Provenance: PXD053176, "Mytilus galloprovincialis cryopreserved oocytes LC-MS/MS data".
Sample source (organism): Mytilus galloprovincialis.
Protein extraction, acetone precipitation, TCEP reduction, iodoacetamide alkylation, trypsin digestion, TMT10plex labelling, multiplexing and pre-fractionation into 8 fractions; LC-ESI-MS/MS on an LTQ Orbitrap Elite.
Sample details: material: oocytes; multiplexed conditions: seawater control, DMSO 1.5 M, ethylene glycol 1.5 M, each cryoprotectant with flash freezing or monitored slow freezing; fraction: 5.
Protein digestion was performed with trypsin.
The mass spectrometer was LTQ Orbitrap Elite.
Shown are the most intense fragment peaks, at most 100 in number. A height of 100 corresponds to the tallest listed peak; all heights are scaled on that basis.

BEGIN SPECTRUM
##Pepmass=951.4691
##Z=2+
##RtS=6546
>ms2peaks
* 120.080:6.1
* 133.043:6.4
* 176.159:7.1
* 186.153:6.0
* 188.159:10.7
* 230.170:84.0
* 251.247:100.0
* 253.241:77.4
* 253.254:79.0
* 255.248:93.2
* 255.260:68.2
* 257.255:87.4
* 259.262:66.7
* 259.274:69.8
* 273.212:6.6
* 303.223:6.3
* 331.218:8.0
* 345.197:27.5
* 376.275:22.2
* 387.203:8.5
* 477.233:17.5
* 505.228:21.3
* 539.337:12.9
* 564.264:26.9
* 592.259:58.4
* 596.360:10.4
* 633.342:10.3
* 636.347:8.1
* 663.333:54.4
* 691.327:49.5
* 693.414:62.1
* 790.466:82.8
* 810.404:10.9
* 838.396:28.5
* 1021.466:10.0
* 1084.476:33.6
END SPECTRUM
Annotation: 376.28: y1 +K[TMT6plex]; 539.34: y2 +Y; 596.36: y3 +G; 693.41: y4 +P; 790.47: y5 +P; 345.20: b1 +[TMT6plex]-D; 505.23: b2 +C[Carbamidomethyl]; 592.26: b3 +S; 691.33: b4 +V; 838.40: b5 +F; 477.23: a2; 564.26: a3; 663.33: a4; 810.40: a5; 120.08: F immonium; 133.04: C(cam) immonium; 230.17: intact tag
Best hit: [TMT6plex]-DC[Carbamidomethyl]SVFNC[Carbamidomethyl]PPGYK[TMT6plex] (confidence 99%)
Mods: a TMT 6/10/11-plex tag on the N-terminus, carbamidomethylation on C2, carbamidomethylation on C7 and a TMT 6/10/11-plex tag on K12
Chemical formula: C78[13C]8H130N18[15N]2O24S2
Share of listed intensity explained: 43%
Protein match: Uncharacterized protein (MGAL_10B058600, A0A8B6F3H4)
Residues: 1082-1093
Order not fixed by the main ion series: N6-C7